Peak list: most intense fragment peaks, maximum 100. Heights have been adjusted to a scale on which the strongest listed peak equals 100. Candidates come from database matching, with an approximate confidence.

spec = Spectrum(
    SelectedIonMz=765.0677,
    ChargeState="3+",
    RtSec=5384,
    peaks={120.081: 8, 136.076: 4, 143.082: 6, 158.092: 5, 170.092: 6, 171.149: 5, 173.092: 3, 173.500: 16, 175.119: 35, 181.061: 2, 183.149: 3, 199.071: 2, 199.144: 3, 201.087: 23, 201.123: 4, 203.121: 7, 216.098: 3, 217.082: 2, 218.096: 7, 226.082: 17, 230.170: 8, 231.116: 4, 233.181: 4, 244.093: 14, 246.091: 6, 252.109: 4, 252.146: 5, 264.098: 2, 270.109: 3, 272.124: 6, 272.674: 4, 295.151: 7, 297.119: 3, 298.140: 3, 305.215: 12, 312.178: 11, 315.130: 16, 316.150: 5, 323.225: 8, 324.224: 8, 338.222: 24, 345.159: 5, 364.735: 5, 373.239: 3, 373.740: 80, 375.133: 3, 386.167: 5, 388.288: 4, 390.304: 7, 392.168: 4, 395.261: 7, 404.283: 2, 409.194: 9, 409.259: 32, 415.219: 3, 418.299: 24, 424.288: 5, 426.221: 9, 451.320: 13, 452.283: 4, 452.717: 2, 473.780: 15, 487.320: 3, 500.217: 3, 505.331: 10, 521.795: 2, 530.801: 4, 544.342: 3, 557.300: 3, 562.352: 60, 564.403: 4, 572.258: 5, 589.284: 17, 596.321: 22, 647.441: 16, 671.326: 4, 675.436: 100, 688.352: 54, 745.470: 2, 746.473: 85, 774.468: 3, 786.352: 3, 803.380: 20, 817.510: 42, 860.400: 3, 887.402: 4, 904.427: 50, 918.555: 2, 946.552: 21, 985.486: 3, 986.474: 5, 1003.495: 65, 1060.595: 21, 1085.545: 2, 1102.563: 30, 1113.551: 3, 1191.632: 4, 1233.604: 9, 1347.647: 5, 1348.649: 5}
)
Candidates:
* (tmtpro)-LSGIAAENMVVTDVYNHR	firm
Theoretical neutral mass: 2292.1857 Da | Matched intensity: 74% | Bonds covered: 17 of 17 | From protein: Ubiquitin carboxyl-terminal hydrolase 4 (Usp4, B2GUZ1) | Residues: 525-542 | Organism: Rattus norvegicus
Fragment ions: b4 = 675.44, b5 = 746.47, y8 = 1003.50, b3 = 562.35, y5 = 688.35, y7 = 904.43, b6 = 817.51, y1 = 175.12, y9 = 1102.56, b1 = 418.30, int AE = 201.09, b8 = 1060.60, b7 = 946.55, y6 = 803.38, y4 = 589.28, int EN-H2O = 226.08, int AEN = 315.13, a4 = 647.44, int EN = 244.09, tag ion = 305.22, y2 = 312.18, b2 = 505.33, y10 = 1233.60, y3-NH3 = 409.19, y3 = 426.22, int NM-CO = 218.10, int MV-CO = 203.12, a1 = 390.30, int NM = 246.09, int AAE = 272.12, int AA = 143.08, int NMV = 345.16, int VV-CO = 171.15, y4-NH3 = 572.26, int VTD = 316.15, y1-NH3 = 158.09, int AAEN = 386.17, y11 isotope = 1348.65, y8-NH3 = 986.47, y11 = 1347.65, int VT = 201.12, imm. Y = 136.08, y5-NH3 = 671.33, y7-NH3 = 887.40, b9 = 1191.63, int NH = 252.11, int MV = 231.12, int AE-CO = 173.09, int ENM = 375.13, y6-NH3 = 786.35, int VV = 199.14, b3-H2O = 544.34, int AEN-H2O = 297.12, int VVTD = 415.22, y8-H2O = 985.49, int VTD-H2O = 298.14, int EN-CO = 216.10, b2-H2O = 487.32, y9-NH3 = 1085.55, int TD-H2O = 199.07, a7 = 918.56, y7++ = 452.72, int TD = 217.08

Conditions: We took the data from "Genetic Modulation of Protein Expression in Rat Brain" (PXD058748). Source species: Rattus norvegicus. Sample conditions: material: whole brain. Cleaved with trypsin. Instrument and fragmentation method: Orbitrap Fusion, HCD.